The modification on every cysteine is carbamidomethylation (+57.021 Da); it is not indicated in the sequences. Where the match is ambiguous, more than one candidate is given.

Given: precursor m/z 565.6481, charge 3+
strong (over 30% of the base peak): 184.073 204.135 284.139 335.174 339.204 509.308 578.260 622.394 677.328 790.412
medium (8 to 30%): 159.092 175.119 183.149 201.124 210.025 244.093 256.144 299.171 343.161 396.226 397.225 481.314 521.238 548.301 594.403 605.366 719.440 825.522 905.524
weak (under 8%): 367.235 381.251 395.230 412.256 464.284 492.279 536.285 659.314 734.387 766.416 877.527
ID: PIQGLLPWLVGGEMGK [99%]
Mods: none
Chemical formula: C79H127N19O20S
Theoretical neutral mass: 1693.9225 Da
Precursor mass error: -0.0 ppm
Matched intensity: 79%
Cleavages seen: 11 of 15
Source protein: Vitamin K-dependent protein C (proc, A0A1S3LUK3)
Protein positions: 186-201
Organism: Salmo salar
Measured neutral mass: 1693.922 Da
Residues whose order the peaks leave open: P1-Q3, G12-E13, G15-K16
Assignments:
  159.092 imm. W
  183.149 a2
  204.135 y2
  244.093 int GGE
  256.144 int PW-28
  284.139 int PW
  299.171 int IQG
  335.174 y3
  339.204 b3
  343.161 int VGGE
  381.251 int GLLP
  396.226 b4
  397.225 int LPW
  412.256 int IQGL
  481.314 a5
  492.279 b5-17
  509.308 b5
  521.238 y5
  578.260 y6
  605.366 b6-17
  622.394 b6
  659.314 y7-18
  677.328 y7
  719.440 b7
  734.387 y14-17^2
  790.412 y8
  877.527 a8
  905.524 b8

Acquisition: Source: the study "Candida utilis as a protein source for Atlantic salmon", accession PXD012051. Species of origin: Salmo salar. Conditions of this sample: material: blood plasma. Proteolysis: trypsin. These spectra were measured on Q Exactive.